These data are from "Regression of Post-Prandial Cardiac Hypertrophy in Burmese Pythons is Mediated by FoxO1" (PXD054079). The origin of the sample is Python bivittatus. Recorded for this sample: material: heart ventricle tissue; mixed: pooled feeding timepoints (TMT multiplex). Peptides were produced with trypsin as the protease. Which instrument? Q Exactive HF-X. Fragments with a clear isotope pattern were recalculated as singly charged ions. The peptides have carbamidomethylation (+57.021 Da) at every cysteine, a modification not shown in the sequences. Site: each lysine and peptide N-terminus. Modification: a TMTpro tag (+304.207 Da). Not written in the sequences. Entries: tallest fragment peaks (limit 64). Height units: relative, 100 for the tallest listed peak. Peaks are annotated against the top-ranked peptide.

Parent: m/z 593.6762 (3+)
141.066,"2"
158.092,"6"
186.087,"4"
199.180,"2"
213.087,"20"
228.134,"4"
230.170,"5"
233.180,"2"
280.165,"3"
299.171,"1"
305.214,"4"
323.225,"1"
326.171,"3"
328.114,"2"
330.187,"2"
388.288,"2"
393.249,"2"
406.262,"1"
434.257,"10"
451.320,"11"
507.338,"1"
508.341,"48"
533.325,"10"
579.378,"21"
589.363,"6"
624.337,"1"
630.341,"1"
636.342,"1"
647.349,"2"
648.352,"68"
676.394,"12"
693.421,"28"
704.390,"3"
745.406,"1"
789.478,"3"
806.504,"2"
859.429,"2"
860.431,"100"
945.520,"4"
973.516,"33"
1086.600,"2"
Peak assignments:
* 451.32 = y1 +K
* 508.34 = y2 +G
* 579.38 = y3 +A
* 693.42 = y4 +N
* 806.50 = y5 +I
* 434.26 = b1 +E
* 533.33 = b2 +V
* 648.35 = b3 +D
* 745.41 = b4 +P
* 860.43 = b5 +D
* 973.52 = b6 +L
* 1086.60 = b7 +I
* 676.39 = y4-NH3
* 789.48 = y5-NH3
* 630.34 = b3-H2O
* 406.26 = a1
* 945.52 = a6
* 158.09 = internal-NA-CO
* 186.09 = internal-NA
* 213.09 = internal-DP
* 228.13 = internal-IN
* 299.17 = internal-INA
* 326.17 = internal-PDL
* 328.11 = internal-DPD
* 624.34 = internal-PDLINA
* 305.21 = tag ion
Top hit: EVDPDLINAGK
Estimated probability: 99%
Alternatives: none
Molecular formula: C66[13C]14H133N15[15N]4O25
Theoretical neutral mass: 1778.0071 Da
Precursor mass error: -0.2 ppm
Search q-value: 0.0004
Protein match: Succinyl-CoA:3-ketoacid-coenzyme A transferase (OXCT1, A0A9F2KWL1)
Position in protein: 369-379
Protein's organism: Python bivittatus
Order not shown by the fragments: none